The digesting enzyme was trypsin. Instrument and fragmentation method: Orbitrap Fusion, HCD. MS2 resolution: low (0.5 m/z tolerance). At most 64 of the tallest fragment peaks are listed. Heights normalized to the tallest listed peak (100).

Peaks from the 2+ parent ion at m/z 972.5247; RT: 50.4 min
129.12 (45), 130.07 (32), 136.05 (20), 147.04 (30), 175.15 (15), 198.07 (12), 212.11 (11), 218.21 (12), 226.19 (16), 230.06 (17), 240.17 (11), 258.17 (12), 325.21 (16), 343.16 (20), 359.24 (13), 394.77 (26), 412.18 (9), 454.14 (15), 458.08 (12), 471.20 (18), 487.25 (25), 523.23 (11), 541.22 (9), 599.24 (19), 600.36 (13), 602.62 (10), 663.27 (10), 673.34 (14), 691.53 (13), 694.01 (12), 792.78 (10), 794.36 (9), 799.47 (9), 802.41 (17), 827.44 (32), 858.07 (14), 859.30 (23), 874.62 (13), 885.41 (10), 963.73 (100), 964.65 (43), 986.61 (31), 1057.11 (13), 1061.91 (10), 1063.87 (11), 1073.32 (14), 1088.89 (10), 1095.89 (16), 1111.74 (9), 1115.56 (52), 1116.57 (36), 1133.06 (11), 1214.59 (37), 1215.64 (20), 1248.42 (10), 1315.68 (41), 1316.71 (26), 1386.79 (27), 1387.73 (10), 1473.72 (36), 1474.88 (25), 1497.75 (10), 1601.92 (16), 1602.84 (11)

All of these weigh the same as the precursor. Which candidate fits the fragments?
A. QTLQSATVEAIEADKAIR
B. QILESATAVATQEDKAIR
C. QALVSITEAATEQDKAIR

Choose A, QTLQSATVEAIEADKAIR.

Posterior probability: 99%
Ions assigned:
963.73 → parent-18^2
1115.56 → y10
1315.68 → y12
1214.59 → y11
1473.72 → y14
1116.57 → y10 M+1
986.61 → y9
1386.79 → y13
1316.71 → y12 M+1
1474.88 → y14 M+1
487.25 → y4
1215.64 → y11 M+1
343.16 → b3
471.20 → b4
802.41 → y7
230.06 → b2
1601.92 → y15
325.21 → b3-18
175.15 → y1
454.14 → b4-17
673.34 → y6
858.07 → y16^2
359.24 → y3
694.01 → y13^2
212.11 → b2-18
1602.84 → y15 M+1
1387.73 → y13 M+1
885.41 → b17^2
541.22 → b5-17